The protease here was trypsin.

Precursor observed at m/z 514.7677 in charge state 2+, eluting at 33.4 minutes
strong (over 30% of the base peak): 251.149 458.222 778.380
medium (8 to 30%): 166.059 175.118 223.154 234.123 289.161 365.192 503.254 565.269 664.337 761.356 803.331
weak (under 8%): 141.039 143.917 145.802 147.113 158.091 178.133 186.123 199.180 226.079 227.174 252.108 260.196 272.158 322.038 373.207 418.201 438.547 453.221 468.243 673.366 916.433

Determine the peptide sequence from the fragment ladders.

From precursor m/z 514.7677 and charge 2+, the neutral mass comes to 1027.521 Da.

y-ion ladder, read starting at the C-terminus, from H2O plus a proton (19.018):
y1 175.118: +156.100 = R
y2 289.161: +114.043 = N
y3 418.201: +129.040 = E
y4 565.269: +147.068 = F
y5 664.337: +99.068 = V
y6 778.380: +114.043 = N
The gap from the last y ion to the whole peptide (MH+) is 250.15, which corresponds to a gap that could be H + L/I

Start at 1.007 (a proton) and follow the b series from the N-terminus:
b2 251.149: +250.142 = a gap that could be H + L/I
b3 365.192: +114.043 = N

Combined: [gap 250.142]NVFENR. These steps give only the mass of each gap.

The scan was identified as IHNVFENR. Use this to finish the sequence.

250.142 Da is IH, whose residues add up to 250.143.
Peptide mass: 1027.520 Da (calculated).

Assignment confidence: 99%
Peak assignments: 778.380: y6, 251.149: b2, 458.222: y7++, 664.337: y5, 565.269: y4, 365.192: b3, 761.356: y6-NH3, 175.118: y1, 223.154: a2, 289.161: y2, 252.108: internal-HN, 418.201: y3, 158.091: y1-NH3